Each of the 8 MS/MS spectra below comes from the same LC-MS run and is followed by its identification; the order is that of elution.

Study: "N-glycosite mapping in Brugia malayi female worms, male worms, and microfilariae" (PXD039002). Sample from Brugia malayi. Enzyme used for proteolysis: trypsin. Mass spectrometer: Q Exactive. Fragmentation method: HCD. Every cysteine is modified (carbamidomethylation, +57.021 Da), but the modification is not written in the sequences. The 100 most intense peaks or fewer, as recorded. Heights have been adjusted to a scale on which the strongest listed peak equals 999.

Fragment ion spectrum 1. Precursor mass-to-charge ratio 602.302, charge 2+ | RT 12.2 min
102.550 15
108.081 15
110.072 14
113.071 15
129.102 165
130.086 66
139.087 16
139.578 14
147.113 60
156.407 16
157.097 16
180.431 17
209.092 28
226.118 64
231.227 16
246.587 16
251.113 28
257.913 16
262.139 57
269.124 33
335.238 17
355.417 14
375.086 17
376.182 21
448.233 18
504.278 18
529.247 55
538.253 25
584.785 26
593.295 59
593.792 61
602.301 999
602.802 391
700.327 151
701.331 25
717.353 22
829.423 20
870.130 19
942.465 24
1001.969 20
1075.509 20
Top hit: ERVEADKNDK (fairly confident, 90%)
Chemical formula: C48H82N16O20 | Matched intensity: 81% | Cleavages seen: 4 of 9 | Precursor neutral mass: 1202.589 Da
Marked peaks:
y1-H2O 129.102
y1-NH3 130.086
y1 147.113
y2 262.139
b2-NH3 269.124
y3 376.182
y4 504.278
b9 2+ 529.247
prec-H2O 2+ 593.295
prec-NH3 2+ 593.792
prec 2+ 602.301
prec 2+ 13C 602.802
b6 700.327
b6 13C 701.331
b8 942.465

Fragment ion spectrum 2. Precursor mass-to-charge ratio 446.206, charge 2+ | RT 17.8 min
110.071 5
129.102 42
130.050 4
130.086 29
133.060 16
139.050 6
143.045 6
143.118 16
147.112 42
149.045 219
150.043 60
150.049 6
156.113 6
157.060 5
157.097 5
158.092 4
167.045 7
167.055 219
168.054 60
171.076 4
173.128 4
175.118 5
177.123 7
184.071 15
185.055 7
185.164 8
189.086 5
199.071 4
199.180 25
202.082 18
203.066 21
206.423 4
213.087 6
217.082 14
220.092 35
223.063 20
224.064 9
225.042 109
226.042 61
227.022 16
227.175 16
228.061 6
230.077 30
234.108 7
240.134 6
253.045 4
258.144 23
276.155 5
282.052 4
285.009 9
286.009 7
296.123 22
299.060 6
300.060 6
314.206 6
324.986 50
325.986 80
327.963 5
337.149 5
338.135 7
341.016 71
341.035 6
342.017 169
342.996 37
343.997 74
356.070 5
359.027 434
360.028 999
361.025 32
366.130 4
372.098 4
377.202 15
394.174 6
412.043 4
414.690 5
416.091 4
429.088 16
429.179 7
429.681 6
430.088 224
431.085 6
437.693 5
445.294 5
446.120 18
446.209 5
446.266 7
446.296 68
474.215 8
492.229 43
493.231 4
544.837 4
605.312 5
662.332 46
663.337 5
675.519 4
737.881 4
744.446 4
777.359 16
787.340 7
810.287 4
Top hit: NDGIDTEK (fairly confident, 90%)
Chemical formula: C35H58N10O17 | Matched intensity: 9% | Cleavages seen: 7 of 7 | Precursor neutral mass: 890.397 Da
Marked peaks:
y1-H2O 129.102
y1-NH3 130.086
y1 147.112
a2 202.082
b2 230.077
y2-H2O 258.144
y2 276.155
y3 377.202
prec-NH3 2+ 437.693
y4-H2O 474.215
y4 492.229
y4 13C 493.231
y5 605.312
y6 662.332
y6 13C 663.337
y7 777.359

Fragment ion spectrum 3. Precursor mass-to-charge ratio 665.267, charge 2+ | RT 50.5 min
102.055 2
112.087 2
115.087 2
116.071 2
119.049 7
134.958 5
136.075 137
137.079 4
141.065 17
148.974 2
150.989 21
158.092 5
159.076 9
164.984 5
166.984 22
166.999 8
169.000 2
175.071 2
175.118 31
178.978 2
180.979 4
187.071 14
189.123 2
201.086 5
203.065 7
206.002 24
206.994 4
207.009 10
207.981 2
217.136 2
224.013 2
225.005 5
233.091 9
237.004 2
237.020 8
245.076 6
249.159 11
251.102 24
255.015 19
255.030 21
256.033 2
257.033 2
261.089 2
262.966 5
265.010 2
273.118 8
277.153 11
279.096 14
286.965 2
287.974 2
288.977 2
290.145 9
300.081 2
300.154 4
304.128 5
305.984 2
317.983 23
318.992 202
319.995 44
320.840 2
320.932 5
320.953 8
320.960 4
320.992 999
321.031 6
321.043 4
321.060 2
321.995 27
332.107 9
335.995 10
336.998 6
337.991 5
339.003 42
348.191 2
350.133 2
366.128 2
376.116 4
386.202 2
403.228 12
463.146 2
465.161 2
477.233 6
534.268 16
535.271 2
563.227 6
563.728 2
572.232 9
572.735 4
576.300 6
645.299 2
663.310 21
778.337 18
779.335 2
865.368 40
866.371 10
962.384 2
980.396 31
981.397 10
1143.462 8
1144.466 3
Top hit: ADYDSDEMLDR (confident, 99%)
Chemical formula: C53H80N14O24S | Matched intensity: 20% | Cleavages seen: 9 of 10 | Precursor neutral mass: 1328.519 Da
Marked peaks:
imm. E 102.055
imm. R-NH3 112.087
imm. Y 136.075
imm. Y 13C 137.079
y1-NH3 158.092
a2 159.076
y1 175.118
b2 187.071
y2-NH3 273.118
y2 290.145
b3 350.133
y3-NH3 386.202
y3 403.228
b4 465.161
y4 534.268
y4 13C 535.271
y9-H2O 2+ 563.227
y9-H2O 2+ 13C 563.728
y9 2+ 572.232
y9 2+ 13C 572.735
y5-H2O 645.299
y5 663.310
y6 778.337
y6 13C 779.335
y7 865.368
y7 13C 866.371
y8-H2O 962.384
y8 980.396
y8 13C 981.397
y9 1143.462
y9 13C 1144.466

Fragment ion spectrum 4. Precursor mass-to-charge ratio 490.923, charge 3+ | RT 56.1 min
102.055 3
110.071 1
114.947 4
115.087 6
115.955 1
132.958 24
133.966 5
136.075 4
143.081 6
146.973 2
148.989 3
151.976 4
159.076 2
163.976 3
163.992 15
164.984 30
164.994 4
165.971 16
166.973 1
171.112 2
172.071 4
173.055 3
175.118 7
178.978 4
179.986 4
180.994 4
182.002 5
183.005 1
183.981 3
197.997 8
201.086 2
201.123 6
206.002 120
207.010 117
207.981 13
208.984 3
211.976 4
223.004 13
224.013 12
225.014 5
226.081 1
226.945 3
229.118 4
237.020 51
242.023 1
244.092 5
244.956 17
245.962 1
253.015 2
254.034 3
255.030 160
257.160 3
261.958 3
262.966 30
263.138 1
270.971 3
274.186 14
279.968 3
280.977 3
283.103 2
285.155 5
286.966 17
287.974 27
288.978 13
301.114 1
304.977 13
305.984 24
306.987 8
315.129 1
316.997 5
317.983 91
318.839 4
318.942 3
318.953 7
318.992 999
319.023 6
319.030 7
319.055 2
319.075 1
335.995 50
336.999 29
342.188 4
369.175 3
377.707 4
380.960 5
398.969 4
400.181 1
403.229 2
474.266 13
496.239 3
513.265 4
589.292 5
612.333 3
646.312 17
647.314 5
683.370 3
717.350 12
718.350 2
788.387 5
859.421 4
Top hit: VENGIVAAAGDAEVR (fairly confident, 90%)
Chemical formula: C61H103N19O23 | Matched intensity: 5% | Cleavages seen: 12 of 14 | Precursor neutral mass: 1469.747 Da
Marked peaks:
imm. E 102.055
y1 175.118
a2 201.123
b2 229.118
y2-NH3 257.160
y2 274.186
b4 400.181
y3 403.229
y4 474.266
b5-NH3 496.239
b5 513.265
y5 589.292
b6 612.333
y6 646.312
y6 13C 647.314
b7 683.370
y7 717.350
y7 13C 718.350
y8 788.387
y9 859.421

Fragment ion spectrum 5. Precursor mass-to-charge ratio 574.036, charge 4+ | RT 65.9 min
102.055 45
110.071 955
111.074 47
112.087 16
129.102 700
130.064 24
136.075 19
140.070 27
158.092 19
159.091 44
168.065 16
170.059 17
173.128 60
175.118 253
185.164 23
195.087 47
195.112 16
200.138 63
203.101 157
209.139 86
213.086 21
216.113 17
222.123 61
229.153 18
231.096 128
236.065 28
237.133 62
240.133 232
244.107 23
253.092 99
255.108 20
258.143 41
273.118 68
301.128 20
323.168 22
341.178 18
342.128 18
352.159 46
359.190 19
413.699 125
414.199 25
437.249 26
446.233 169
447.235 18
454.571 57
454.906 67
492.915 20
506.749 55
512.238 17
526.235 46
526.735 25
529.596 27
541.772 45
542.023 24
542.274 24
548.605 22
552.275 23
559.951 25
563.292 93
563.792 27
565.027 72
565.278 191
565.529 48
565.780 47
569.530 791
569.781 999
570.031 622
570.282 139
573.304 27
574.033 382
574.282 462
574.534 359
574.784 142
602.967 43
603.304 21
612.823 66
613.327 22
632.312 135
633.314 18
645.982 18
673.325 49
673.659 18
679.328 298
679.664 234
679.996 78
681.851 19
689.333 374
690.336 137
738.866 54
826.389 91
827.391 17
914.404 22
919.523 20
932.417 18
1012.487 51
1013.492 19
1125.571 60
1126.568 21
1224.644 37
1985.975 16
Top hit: EKTEESIDHVISVHGWGVDR (confident, 99%)
Chemical formula: C99H153N29O34 | Matched intensity: 83% | Cleavages seen: 14 of 19 | Precursor neutral mass: 2292.115 Da
Marked peaks:
a1 102.055
imm. H 110.071
imm. H 13C 111.074
imm. R-NH3 112.087
y1-NH3 158.092
imm. W 159.091
y1 175.118
HG internal 195.087
y3 2+ 195.112
TE-CO internal 203.101
HV-CO internal 209.139
TE-H2O internal 213.086
GW-CO internal 216.113
TE internal 231.096
HV internal 237.133
b2-H2O 240.133
GW internal 244.107
DH internal 253.092
b2 258.143
y2-NH3 273.118
GWG internal 301.128
b3-H2O 341.178
DHV internal 352.159
b3 359.190
y7 2+ 413.699
y7 2+ 13C 414.199
HVIS internal 437.249
y4 446.233
y4 13C 447.235
y12 3+ 454.571
y12 3+ 13C 454.906
y13 3+ 492.915
y9 2+ 506.749
b9-H2O 2+ 526.235
b9-H2O 2+ 13C 526.735
y19 4+ 541.772
y19 4+ 13C 542.023
y19 4+ 13C2 542.274
y10 2+ 563.292
y10 2+ 13C 563.792
prec-H2O 4+ 569.530
prec-NH3 4+ 569.781
prec-NH3 4+ 13C 570.031
prec-NH3 4+ 13C2 570.282
prec 4+ 574.033
prec 4+ 13C 574.282
prec 4+ 13C2 574.534
prec 4+ 13C3 574.784
y11 2+ 612.823
y11 2+ 13C 613.327
y5 632.312
y5 13C 633.314
y18 3+ 679.328
y18 3+ 13C 679.664
y18 3+ 13C2 679.996
y6 689.333
y6 13C 690.336
y13 2+ 738.866
y7 826.389
y7 13C 827.391
b8-H2O 914.404
b8 932.417
y9 1012.487
y9 13C 1013.492
y10 1125.571
y10 13C 1126.568
y11 1224.644
b18-H2O 1985.975

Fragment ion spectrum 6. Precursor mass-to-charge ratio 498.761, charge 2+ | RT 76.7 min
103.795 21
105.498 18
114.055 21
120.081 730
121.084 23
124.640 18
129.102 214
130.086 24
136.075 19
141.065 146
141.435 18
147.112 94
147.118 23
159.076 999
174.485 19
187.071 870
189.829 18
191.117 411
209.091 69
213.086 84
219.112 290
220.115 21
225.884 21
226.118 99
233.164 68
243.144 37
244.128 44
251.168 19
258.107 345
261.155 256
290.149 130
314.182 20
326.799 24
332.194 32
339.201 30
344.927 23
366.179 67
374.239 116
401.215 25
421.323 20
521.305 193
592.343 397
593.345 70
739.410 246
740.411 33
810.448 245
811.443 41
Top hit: DAAFAFLNK (confident, 99%)
Chemical formula: C47H69N11O13 | Matched intensity: 87% | Cleavages seen: 7 of 8 | Precursor neutral mass: 995.507 Da
Marked peaks:
imm. F 120.081
imm. F 13C 121.084
y1-H2O 129.102
y1-NH3 130.086
y1 147.112
a2 159.076
b2 187.071
AF-CO internal 191.117
AF internal 219.112
AF internal 13C 220.115
y2-H2O 243.144
y2-NH3 244.128
b3 258.107
y2 261.155
AAF internal 290.149
AFL internal 332.194
FAF internal 366.179
y3 374.239
y4 521.305
y5 592.343
y5 13C 593.345
y6 739.410
y6 13C 740.411
y7 810.448

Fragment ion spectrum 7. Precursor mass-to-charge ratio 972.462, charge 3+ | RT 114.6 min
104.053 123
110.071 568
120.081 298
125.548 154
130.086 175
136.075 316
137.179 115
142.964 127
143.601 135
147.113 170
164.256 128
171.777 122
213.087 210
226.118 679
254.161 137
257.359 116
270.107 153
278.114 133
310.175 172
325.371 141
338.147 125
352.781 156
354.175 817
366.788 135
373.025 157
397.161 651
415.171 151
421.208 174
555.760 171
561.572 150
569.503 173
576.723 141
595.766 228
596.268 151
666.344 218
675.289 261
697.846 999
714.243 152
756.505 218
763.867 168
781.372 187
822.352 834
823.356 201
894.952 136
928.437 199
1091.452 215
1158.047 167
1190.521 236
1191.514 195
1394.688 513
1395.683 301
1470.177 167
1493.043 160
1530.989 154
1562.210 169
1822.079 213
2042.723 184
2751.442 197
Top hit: HYNPYFPDGVISMPQQLFDGGIEYK (fairly confident, 90%)
Chemical formula: C136H191N31O39S | Matched intensity: 69% | Cleavages seen: 11 of 24 | Precursor neutral mass: 2914.364 Da
Marked peaks:
imm. M 104.053
imm. H 110.071
imm. F 120.081
y1-NH3 130.086
imm. Y 136.075
y1 147.113
PD internal 213.087
PQ internal 226.118
PDG internal 270.107
YN internal 278.114
y2 310.175
b5 2+ 338.147
PQQ internal 354.175
b3-H2O 397.161
b3 415.171
y3-H2O 421.208
b10 2+ 595.766
b10 2+ 13C 596.268
y6 666.344
b5 675.289
y12 2+ 697.846
y7 781.372
b6 822.352
b6 13C 823.356
y8 928.437
b9 1091.452
b10 1190.521
b10 13C 1191.514
y12 1394.688
y12 13C 1395.683

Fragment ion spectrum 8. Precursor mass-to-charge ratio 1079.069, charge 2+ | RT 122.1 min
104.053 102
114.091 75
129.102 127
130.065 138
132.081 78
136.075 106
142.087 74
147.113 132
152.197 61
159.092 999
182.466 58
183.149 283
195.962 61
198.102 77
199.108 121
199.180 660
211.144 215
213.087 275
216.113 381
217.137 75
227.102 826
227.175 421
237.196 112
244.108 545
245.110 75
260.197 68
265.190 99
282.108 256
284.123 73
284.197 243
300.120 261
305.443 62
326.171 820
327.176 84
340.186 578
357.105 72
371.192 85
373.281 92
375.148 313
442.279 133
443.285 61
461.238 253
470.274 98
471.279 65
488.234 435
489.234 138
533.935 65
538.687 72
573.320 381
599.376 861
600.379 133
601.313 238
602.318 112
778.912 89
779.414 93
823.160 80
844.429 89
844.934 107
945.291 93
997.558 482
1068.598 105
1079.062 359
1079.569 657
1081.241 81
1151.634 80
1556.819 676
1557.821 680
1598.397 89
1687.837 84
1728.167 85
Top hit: LIGWMPIDYAPDSVPEIIK (confident, 99%)
Chemical formula: C102H157N21O28S | Matched intensity: 87% | Cleavages seen: 10 of 18 | Precursor neutral mass: 2156.123 Da
Marked peaks:
imm. M 104.053
y1-H2O 129.102
imm. Y 136.075
y1 147.113
imm. W 159.092
PI-CO internal 183.149
PE-CO internal 199.108
a2 199.180
PI internal 211.144
PD internal 213.087
GW-CO internal 216.113
PE internal 227.102
b2 227.175
GW internal 244.108
GW internal 13C 245.110
y2 260.197
PDS-H2O internal 282.108
APD internal 284.123
b3 284.197
PDS internal 300.120
PID internal 326.171
PID internal 13C 327.176
PEI internal 340.186
y3 373.281
GWM internal 375.148
a4 442.279
a4 13C 443.285
b4 470.274
b4 13C 471.279
IGWM internal 488.234
PIDY internal 489.234
a5 573.320
y5 599.376
y5 13C 600.379
b5 601.313
b5 13C 602.318
y14 2+ 778.912
y14 2+ 13C 779.414
y15 2+ 844.429
y15 2+ 13C 844.934
y9 997.558
y10 1068.598
prec 2+ 1079.062
prec 2+ 13C 1079.569
y14 1556.819
y14 13C 1557.821